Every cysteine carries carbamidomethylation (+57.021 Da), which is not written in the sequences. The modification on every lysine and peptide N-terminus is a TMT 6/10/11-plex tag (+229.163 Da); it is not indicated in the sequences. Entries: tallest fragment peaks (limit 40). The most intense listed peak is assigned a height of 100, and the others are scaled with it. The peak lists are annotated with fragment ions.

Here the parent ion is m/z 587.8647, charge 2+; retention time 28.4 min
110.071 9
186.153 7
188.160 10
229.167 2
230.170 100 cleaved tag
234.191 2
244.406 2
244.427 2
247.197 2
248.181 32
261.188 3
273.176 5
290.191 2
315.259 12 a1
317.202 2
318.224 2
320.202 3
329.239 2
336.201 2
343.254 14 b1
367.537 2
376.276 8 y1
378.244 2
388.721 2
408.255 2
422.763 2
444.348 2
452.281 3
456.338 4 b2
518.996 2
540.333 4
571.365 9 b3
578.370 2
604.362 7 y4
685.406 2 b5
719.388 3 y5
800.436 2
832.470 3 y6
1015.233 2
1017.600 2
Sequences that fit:
* ILDGGNK (prob. 50%)
* LLDGGNK (prob. 50%)
These differ only by I and L, which have the same mass.

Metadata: Sample: Homo sapiens. The proteins had been digested by trypsin. Tandem mass spectra were obtained on Orbitrap Fusion Lumos by means of HCD fragmentation.